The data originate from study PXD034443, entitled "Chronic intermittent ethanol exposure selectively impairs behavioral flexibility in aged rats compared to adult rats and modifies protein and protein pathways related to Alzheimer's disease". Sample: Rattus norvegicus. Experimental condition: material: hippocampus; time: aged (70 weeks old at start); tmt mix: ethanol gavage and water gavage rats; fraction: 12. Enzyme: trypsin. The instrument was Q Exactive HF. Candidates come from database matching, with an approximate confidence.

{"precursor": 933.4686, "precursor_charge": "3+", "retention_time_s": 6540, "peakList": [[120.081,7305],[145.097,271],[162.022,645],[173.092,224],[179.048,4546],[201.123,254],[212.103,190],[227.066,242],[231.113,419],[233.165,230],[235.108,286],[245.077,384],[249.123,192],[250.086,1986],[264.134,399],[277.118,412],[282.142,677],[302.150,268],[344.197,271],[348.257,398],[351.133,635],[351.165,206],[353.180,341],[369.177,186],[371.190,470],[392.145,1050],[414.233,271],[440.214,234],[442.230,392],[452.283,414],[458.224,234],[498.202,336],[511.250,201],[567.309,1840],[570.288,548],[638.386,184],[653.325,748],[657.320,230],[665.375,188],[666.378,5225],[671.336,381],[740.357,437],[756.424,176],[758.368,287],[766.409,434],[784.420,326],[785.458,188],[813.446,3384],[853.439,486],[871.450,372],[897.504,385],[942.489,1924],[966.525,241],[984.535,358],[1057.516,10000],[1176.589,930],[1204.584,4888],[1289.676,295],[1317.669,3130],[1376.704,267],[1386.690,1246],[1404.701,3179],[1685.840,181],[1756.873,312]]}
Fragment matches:
179.05 → y1
250.09 → y2
351.13 → y3
498.20 → y4
452.28 → b1
567.31 → b2
666.38 → b3
813.45 → b4
942.49 → b5
1057.52 → b6
1204.58 → b7
1317.67 → b8
1404.70 → b9
1386.69 → b9-H2O
1685.84 → b12-H2O
1756.87 → b13-H2O
638.39 → a3
1176.59 → a7
1289.68 → a8
1376.70 → a9
145.10 → internal TA-CO
173.09 → internal TA
201.12 → internal IS
227.07 → internal ED-H2O
231.11 → internal FT-H2O
245.08 → internal ED
249.12 → internal FT
277.12 → internal FE
371.19 → internal PTTA
392.15 → internal FED
414.23 → internal AQTL
442.23 → internal PTTAA
570.29 → internal PTTAAQ
120.08 → immonium F
Peptide: (tmtpro)-FDVFEDFISPTTAAQTLLFTAC(cam) (secure)
Formula: C123[13C]7H193N25[15N]2O39S | Calculated monoisotopic mass: 2797.3845 Da | Matched intensity: 85% | Backbone bonds with an ion: 13 of 21 | Cleavage: one end was not made by the enzyme